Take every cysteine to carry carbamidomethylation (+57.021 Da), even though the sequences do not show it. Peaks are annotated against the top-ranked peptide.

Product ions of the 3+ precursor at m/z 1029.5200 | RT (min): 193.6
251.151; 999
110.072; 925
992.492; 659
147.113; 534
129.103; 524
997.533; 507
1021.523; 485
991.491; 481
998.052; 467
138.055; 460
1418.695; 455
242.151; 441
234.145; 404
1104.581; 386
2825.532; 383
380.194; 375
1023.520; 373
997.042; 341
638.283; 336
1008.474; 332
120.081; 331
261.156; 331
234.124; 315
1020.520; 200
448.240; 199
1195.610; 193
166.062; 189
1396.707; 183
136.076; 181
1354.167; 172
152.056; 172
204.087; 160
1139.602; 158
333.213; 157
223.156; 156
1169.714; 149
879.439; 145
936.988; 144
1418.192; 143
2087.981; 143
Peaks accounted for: y1 147.113, y2 234.145, y3 333.213, y4 448.240, y10 1139.602, y12 1396.707, y24 2+ 1418.192, y25 3+ 991.491, b2 251.151, b3 380.194, b5 638.283, b8 1008.474, y1-H2O 129.103, a2 223.156, precursor-NH3 3+ 1023.520, Imm-H 110.072, y24 2+ isotope 1418.695
Hits:
  LHEEEIQELQAQIQEQHVQIDVDVSK isolated at M+1 (0.35)
  LHEEEIQELQAQIQ(deam)EQHVQIDVDVSK (0.20)
  LHEEEIQELQ(deam)AQIQEQHVQIDVDVSK (0.15)
  LHEEEIQELQAQ(deam)IQEQHVQIDVDVSK (0.15)
Protein's organism: Homo sapiens

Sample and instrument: Organism: Homo sapiens. Conditions of this sample: material: cells; extract: HLA class I bound peptides (immunoprecipitation); fraction: SCX fraction 3. Peptide fragmentation: HCD.